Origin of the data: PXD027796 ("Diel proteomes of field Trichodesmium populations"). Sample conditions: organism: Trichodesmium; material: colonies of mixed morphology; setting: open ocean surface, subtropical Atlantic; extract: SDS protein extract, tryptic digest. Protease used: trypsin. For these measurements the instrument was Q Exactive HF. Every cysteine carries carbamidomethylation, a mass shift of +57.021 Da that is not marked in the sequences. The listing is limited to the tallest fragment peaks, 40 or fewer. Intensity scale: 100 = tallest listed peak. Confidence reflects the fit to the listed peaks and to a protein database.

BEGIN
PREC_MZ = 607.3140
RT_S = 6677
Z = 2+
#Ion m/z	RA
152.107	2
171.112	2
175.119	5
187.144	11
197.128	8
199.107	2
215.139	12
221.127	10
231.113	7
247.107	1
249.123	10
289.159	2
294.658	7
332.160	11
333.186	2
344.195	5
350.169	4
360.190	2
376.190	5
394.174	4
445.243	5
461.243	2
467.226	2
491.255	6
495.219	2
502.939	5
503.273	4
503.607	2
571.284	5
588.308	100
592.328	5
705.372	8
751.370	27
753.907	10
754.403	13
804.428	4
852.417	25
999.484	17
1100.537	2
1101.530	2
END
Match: LTFTYPASTGR
Confidence in the match: confident, 99%
Modified residues: none
Backbone bonds with an ion: 8 of 10
What each peak is: y6 (588.308), y7 (751.370), y8 (852.417), y9 (999.484), b2 (215.139), a2 (187.144), int(YPA) (332.160), int(TF) (249.123), int(TF-CO) (221.127), b2-H2O (197.128), int(TF-H2O) (231.113), y6(2+) (294.658), y5 (491.255), y1 (175.119), b4-H2O (445.243), y6-NH3 (571.284), b3-H2O (344.195), y7(2+) (376.190), int(TFT) (350.169), y3 (333.186), y10 (1100.537)